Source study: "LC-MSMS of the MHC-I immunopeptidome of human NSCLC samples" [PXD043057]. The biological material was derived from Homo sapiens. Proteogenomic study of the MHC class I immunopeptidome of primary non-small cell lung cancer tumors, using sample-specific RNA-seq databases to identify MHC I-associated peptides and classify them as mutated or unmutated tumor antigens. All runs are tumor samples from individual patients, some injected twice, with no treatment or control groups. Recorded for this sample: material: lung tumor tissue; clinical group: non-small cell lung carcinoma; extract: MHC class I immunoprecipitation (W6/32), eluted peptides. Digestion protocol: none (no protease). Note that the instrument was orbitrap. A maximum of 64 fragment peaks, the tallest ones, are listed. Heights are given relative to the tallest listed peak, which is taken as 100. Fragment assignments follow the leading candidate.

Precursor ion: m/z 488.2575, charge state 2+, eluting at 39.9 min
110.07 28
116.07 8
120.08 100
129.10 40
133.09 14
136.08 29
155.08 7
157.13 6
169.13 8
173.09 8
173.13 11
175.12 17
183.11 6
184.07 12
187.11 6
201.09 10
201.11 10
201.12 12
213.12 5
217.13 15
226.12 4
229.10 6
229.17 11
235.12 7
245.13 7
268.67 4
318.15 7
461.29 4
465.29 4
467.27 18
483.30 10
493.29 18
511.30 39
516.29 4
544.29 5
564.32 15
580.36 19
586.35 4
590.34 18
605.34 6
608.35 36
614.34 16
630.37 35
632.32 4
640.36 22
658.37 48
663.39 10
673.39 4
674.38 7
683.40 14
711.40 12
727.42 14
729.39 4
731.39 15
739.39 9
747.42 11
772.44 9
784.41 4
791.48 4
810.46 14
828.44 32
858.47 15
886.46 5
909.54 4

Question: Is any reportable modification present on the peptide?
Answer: No modifications to list.

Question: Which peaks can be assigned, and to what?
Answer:
* 120.08 = immonium F
* 217.13 = a2
* 245.13 = b2
* 318.15 = y3
* 511.30 = PVRGT internal
* 608.35 = PVRGTP internal
* 630.37 = a6
* 632.32 = y6
* 640.36 = b6-H2O
* 658.37 = b6
* 731.39 = y7
* 828.44 = y8
* 858.47 = a8
* 886.46 = b8

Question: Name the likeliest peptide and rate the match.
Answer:
1. FPVRGTPMA (confidence 0.99)